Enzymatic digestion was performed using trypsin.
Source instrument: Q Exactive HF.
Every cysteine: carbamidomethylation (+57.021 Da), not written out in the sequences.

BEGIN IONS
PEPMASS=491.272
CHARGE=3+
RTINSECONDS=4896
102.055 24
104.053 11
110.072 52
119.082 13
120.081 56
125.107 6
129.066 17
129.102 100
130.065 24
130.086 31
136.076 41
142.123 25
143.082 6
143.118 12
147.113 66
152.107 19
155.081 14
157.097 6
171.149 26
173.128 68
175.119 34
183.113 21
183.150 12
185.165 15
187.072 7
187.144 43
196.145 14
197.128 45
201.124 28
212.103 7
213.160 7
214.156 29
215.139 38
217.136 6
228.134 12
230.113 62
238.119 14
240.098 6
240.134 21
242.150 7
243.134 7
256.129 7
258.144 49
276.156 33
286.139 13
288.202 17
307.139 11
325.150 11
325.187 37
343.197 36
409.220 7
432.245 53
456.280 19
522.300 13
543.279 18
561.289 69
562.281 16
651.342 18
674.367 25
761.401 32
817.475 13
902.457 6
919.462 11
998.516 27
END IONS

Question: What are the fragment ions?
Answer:
  147.113 y1
  276.156 y2
  432.245 y4
  561.289 y5
  674.367 y6
  761.401 y7
  919.462 y9
  215.139 b2
  343.197 b3
  456.280 b4
  129.102 y1-H2O
  130.086 y1-NH3
  258.144 y2-H2O
  543.279 y5-H2O
  902.457 y9-NH3
  998.516 y10-H2O
  197.128 b2-H2O
  325.187 b3-H2O
  187.144 a2
  155.081 internal PG
  157.097 internal GV
  173.128 internal SI-CO
  183.113 internal SI-H2O
  187.072 internal EG
  201.124 internal SI
  212.103 internal TQ-H2O
  214.156 internal QL-CO
  230.113 internal TQ
  238.119 internal PGT-H2O
  242.150 internal QL
  243.134 internal IE
  256.129 internal PGT
  286.139 internal EGV
  102.055 imm(E)

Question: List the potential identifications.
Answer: {"LTQLPGTSIEGVEK": "99%"}

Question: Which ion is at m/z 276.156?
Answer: m/z 276.156, ion y2, the last 2 residues (EK), charge 1+.

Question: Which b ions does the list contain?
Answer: b2, b3 and b4.

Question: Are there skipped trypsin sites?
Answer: No.